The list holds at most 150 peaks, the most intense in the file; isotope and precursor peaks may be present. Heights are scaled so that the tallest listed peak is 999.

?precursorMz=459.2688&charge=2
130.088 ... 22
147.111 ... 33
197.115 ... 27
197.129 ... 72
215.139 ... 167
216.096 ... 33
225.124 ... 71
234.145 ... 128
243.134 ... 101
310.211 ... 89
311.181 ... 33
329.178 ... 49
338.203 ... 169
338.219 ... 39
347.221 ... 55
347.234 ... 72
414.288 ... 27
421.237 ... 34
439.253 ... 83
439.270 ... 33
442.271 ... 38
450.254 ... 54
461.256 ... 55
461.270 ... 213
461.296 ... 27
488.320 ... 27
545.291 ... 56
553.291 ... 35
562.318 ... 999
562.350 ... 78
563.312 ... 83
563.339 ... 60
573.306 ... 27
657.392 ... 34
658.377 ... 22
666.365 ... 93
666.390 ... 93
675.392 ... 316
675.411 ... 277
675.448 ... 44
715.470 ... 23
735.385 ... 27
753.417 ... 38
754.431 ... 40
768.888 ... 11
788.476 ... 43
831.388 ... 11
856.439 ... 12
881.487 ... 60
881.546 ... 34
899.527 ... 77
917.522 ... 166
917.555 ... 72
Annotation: y1 +K (147.11) | y2 +S (234.15) | y3 +L (347.23) | y4 +N (461.27) | y5 +T (562.32) | y6 +I (675.41) | y6++ (338.20) | y7 +L (788.48) | b2 +EL (243.13) | y1-NH3 (130.09) | y5-NH3 (545.29) | y6-H2O (657.39) | y6-NH3 (658.38) | b2-H2O (225.12) | b4-H2O (439.25) | b5-H2O (553.29) | b6-H2O (666.39) | b7-H2O (753.42) | a2 (215.14) | prec-H2O++ (450.25) | prec (917.52) | internal TN (216.10)
ID: ELITNLSK
P(correct): 0.99
Runners-up: -
Mods: none
Molecular formula: C40H72N10O14
Precursor error: +0.1 ppm
Share of listed intensity explained: 63%
Protein's organism: Fasciola hepatica
Residues the ladder does not order: none

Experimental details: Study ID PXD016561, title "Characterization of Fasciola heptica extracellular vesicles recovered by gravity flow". In terms of species, the sample is from Fasciola hepatica. Extracellular vesicles from 5 h adult worm excretory-secretory culture, concentrated by gravity flow dialysis (1000 kDa) and 0.2 µm filtered; in-solution trypsin digestion, C18 stage tip, nanoLC-ESI-MS/MS on Orbitrap Fusion, Mascot/Scaffold search. Sample details: material: extracellular vesicles from excretory-secretory products; time: adult stage, 5 h culture; extract: gravity flow dialysis isolation. Digestion was done with trypsin.